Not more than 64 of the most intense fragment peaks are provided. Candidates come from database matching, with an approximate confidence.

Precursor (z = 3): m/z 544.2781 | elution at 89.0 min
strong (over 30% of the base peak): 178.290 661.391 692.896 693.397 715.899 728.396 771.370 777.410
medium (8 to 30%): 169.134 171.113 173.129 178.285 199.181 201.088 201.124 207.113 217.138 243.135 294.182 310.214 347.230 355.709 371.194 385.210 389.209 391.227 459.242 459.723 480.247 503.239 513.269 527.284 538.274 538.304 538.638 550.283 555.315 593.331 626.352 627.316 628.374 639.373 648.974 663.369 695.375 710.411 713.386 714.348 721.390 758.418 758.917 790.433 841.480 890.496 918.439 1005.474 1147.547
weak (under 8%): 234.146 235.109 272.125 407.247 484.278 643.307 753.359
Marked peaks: y2 +FK 294.182 | y4 +AD 480.247 | y5 +F 627.316 | y6 +S 714.348 | y7 +G 771.370 | y8 +F 918.439 | y8 2+ 459.723 | y9 +S 1005.474 | y9 2+ 503.239 | y11 +AA 1147.547 | b2 +VA 171.113 | b4 +EA 371.194 | b5 +I 484.278 | b6 +A 555.315 | b7 +A 626.352 | b8 +S 713.386 | y7-H2O 753.359 | b8-H2O 695.375 | precursor-H2O 3+ 538.274 | int. AEA 272.125 | int. AEAI 385.210
Assignment: VAEAIAASFGSFADFK
Probability correct: 99%
Mods: none; Calculated mass: 1629.8039 Da; Precursor mass error: +5.3 ppm; Backbone bonds with an ion: 11 of 15; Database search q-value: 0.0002; Protein: Superoxide dismutase [Fe] (sodB, P0AGD5); Taxon: Escherichia coli; Residues whose order the peaks leave open: V1-A2, E3-A4, A13-D14, F15-K16

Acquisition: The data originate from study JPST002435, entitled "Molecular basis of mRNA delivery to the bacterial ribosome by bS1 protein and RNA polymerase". Organism: Escherichia coli. Sample conditions: fraction: peptide SEC fraction 9. Protein cleavage by trypsin. Acquired on Orbitrap Fusion Lumos with HCD.